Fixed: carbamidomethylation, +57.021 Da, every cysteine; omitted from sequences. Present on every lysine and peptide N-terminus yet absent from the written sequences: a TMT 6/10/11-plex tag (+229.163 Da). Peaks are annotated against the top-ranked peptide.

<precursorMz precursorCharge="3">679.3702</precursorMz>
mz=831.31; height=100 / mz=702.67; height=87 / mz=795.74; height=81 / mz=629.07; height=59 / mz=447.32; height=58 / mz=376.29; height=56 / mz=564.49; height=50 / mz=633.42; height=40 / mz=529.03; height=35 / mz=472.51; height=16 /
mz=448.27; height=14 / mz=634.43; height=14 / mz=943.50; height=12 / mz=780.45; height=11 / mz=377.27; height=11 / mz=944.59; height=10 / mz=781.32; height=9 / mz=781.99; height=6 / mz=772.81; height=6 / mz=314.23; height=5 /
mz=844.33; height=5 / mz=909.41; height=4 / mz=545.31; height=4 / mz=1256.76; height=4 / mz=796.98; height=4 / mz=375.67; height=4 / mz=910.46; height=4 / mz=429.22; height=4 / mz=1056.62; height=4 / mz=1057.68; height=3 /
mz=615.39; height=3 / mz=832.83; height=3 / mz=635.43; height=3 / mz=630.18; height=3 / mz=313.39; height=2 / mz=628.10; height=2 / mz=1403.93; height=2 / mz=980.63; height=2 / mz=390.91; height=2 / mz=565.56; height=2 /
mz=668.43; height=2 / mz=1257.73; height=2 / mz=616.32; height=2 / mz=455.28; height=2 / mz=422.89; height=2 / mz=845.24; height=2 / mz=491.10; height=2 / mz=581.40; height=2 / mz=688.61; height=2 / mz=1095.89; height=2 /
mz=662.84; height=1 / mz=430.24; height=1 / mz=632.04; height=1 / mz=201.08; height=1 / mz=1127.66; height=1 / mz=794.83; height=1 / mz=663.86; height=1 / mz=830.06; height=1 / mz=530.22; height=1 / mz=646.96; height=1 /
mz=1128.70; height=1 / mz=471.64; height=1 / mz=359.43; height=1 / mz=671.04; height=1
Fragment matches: 376.29 (y1) | 447.32 (y2) | 633.42 (y3) | 780.45 (y4) | 909.41 (y5) | 980.63 (y6) | 545.31 (b3) | 844.33 (b6) | 943.50 (b7) | 472.51 (b7^2) | 1056.62 (b8) | 529.03 (b8^2) | 564.49 (b9^2) | 1256.76 (b10) | 629.07 (b10^2) | 702.67 (b11^2) | 795.74 (b12^2) | 831.31 (b13^2) | 429.22 (y2-H2O) | 615.39 (y3-H2O) | 377.27 (y1 M+1) | 448.27 (y2 M+1) | 634.43 (y3 M+1) | 845.24 (b6 M+1) | 1257.73 (b10 M+1)
Rank 1: EADMPAVLAEFWAK
Estimated probability: 0.99
Chemical formula: C89[13C]8H148N18[15N]2O25S
Precursor mass error: +1.6 ppm
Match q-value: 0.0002
Source protein: DNA helicase (PAPYR_5678, A0ABQ8ULA4)
Residues: 1189-1202

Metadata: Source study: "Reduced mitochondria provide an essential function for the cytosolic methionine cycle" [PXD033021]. Derived from Paratrimastix pyriformis. The sample: material: cells; tmt channels: differential centrifugation subcellular fractions (LOPIT). The enzyme used for digestion was trypsin. MS instrument: Orbitrap Fusion | fragmentation: CID. Expect fragment mass errors of up to 0.5 m/z.